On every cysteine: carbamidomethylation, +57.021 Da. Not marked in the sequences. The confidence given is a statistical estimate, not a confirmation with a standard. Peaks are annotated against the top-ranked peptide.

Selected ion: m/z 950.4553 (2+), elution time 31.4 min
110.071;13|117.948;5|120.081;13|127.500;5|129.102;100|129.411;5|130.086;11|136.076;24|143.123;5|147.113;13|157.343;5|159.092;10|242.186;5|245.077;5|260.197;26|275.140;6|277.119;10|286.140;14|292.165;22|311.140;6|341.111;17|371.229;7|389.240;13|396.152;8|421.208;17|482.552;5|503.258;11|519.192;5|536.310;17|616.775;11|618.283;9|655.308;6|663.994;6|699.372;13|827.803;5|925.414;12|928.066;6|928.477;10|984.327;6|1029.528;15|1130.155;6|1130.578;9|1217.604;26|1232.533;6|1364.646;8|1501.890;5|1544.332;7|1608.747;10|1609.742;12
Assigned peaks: 147.113 = y1 +K; 260.197 = y2 +I; 389.240 = y3 +E; 536.310 = y4 +F; 699.372 = y5 +Y; 928.477 = y8 +GTA; 1029.528 = y9 +T; 1130.578 = y10 +T; 1217.604 = y11 +S; 1608.747 = y14 +EDF; 292.165 = b2 +YK; 421.208 = b3 +E; 129.102 = y1-H2O; 130.086 = y1-NH3; 242.186 = y2-H2O; 371.229 = y3-H2O; 275.140 = b2-NH3; 245.077 = int ED; 277.119 = int FE; 311.140 = int YF; 120.081 = imm F; 136.076 = imm Y; 1609.742 = y14 isotope
Rank 1: YKEDFSTTGTAYFEIK
Certainty: near certain, 99%
Alternative assignments: none in contention
Chemical formula: C88H126N18O29
Calculated monoisotopic mass: 1898.8938 Da
Cleavages seen: 11 of 15
Measured neutral mass: 1898.896 Da
Residues the ladder does not order: Y1-K2, D4-F5, G9-A11

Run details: The protein sample was treated with trypsin for digestion. Run on Q Exactive.